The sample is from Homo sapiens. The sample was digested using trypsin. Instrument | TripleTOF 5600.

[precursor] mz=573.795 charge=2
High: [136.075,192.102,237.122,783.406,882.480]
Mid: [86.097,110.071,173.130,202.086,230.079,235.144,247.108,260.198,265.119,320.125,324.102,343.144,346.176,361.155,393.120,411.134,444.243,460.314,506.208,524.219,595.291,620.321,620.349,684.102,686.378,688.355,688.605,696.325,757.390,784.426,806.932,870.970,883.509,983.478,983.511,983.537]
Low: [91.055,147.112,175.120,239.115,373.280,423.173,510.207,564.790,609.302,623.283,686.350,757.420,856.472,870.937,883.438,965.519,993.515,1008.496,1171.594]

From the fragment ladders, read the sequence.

The precursor, m/z 573.795 with charge state 2+, has neutral mass 1145.575 Da.

y ladder as read from the C-terminus, with water plus a proton (19.018) as the base:
y1 147.112: +128.094 = K
y2 260.198: +113.086 = L/I
y3 373.280: +113.082 = L/I
y4 460.314: +87.034 = S
y5 620.349: +160.035 = C(+57.02)
y6 783.406: +163.057 = Y
y7 882.480: +99.074 = V
y8 983.511: +101.031 = T
The last y ion falls 163.07 short of MH+, which corresponds to Y

The spectrum is assigned to YTVYC[Carbamidomethyl]SLIK, calculated mass 1145.579 Da. Telling L from I takes more than these masses.

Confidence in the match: 99%
Peak annotations:
- 882.480: y7
- 783.406: y6
- 136.075: Y immonium
- 237.122: a2
- 247.108: b2-H2O
- 265.119: b2
- 620.349: y5
- 86.097: L/I immonium
- 983.511: y8
- 460.314: y4
- 346.176: b3-H2O
- 361.155: int C[Carbamidomethyl]SL
- 260.198: y2
- 393.120: int YC[Carbamidomethyl]S-H2O
- 411.134: int YC[Carbamidomethyl]S
- 324.102: int YC[Carbamidomethyl]
- 524.219: int TVYC[Carbamidomethyl]
- 343.144: int C[Carbamidomethyl]SL-H2O
- 147.112: y1
- 564.790: prec-H2O^2+
- 373.280: y3
- 423.173: int VYC[Carbamidomethyl]
- 965.519: y8-H2O